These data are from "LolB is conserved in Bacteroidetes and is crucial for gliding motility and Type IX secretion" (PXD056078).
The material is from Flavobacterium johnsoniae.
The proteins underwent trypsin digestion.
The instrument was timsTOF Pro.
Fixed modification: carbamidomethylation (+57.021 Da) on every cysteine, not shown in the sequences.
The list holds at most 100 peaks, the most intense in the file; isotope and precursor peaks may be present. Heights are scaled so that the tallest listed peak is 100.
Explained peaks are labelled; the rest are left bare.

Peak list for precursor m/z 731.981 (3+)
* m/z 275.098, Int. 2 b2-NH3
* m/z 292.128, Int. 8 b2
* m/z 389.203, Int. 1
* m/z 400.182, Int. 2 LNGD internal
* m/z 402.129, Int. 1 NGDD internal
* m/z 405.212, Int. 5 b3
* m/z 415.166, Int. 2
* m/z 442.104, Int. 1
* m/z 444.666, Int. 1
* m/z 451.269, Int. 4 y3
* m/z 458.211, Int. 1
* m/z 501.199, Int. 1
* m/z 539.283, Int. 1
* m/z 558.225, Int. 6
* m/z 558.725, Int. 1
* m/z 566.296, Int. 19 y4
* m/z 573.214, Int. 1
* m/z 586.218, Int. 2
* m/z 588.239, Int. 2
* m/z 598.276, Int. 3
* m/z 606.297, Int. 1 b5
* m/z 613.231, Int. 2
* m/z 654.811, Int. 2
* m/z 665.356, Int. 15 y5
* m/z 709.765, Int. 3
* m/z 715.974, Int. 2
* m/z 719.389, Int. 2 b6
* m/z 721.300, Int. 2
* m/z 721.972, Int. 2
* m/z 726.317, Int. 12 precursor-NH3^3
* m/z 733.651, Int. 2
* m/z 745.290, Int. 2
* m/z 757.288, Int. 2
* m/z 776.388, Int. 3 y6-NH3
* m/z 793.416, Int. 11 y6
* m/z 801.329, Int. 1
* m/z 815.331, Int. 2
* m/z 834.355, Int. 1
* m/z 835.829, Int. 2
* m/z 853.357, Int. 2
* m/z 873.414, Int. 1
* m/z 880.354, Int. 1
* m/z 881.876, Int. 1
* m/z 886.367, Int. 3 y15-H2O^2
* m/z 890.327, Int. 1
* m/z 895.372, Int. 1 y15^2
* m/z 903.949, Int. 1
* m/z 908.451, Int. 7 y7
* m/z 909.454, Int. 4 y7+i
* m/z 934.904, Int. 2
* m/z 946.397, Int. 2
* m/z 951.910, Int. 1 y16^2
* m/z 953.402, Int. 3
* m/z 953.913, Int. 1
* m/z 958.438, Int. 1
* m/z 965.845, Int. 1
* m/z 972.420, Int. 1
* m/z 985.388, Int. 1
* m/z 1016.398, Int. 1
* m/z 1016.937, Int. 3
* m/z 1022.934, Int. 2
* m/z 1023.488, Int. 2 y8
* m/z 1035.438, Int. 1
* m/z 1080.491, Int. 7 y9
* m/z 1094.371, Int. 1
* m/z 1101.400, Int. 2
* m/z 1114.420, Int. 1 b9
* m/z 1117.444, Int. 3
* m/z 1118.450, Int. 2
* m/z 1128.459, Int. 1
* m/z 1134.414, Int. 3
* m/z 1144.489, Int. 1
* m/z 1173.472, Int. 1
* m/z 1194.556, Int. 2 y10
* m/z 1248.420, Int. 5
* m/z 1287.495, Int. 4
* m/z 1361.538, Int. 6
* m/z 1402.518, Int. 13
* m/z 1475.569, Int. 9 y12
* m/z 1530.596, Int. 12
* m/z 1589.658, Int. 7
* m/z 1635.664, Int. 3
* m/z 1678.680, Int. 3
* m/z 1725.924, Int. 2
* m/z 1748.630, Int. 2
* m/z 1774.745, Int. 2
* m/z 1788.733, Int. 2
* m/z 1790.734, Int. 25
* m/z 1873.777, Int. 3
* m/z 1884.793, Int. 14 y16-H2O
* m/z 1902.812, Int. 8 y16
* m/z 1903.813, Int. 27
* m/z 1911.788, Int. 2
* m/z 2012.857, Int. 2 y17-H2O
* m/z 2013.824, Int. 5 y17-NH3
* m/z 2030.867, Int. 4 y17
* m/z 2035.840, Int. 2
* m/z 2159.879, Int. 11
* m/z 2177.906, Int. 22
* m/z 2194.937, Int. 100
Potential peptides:
1. YQISNLDLNGDDQVDYLR and an iron(III) ion in place of three protons (+52.911 Da), position not fixed by the fragments: strong